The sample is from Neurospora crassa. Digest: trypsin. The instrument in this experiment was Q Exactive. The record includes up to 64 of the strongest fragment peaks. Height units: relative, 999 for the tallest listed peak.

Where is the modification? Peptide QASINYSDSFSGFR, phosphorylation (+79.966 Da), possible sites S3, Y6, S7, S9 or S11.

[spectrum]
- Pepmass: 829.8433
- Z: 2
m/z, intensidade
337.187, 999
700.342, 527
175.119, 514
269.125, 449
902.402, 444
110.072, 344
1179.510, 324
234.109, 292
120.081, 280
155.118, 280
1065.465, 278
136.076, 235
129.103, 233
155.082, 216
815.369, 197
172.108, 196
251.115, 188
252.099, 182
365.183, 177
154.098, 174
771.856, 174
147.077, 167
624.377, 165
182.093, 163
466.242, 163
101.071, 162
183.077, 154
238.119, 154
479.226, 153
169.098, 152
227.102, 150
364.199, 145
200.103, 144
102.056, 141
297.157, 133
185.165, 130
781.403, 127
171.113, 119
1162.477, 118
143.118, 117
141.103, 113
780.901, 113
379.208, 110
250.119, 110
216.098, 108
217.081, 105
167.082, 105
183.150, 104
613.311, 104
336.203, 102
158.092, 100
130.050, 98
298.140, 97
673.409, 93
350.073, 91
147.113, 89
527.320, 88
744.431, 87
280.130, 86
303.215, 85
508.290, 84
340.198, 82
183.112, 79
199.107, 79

The site is S3: QAS(ph)INYSDSFSGFR. Compatible with y(9) at 1065.465 and y(10) at 1179.510: S3. Not compatible: Y6. Compatible with y(8) at 902.402, y(9) at 1065.465 and y(10) at 1179.510: S3. Not compatible: S7. Supporting ion data: y(6) at 700.342, y(8) at 902.402 and y(10) at 1179.510. Fit: S3, not S9.

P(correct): 99%
Marked peaks: 101.071: a(1) | 120.081: F immonium | 136.076: Y immonium | 158.092: y(1)-NH3 | 172.108: a(2) | 175.119: y(1) | 182.093: b(2)-H2O | 183.077: b(2)-NH3 | 200.103: b(2) | 269.125: b(3)-H3PO4 | 350.073: b(3)-NH3 | 379.208: y(3) | 466.242: y(4) | 613.311: y(5) | 700.342: y(6) | 815.369: y(7) | 902.402: y(8) | 1065.465: y(9) | 1162.477: y(10)-NH3 | 1179.510: y(10)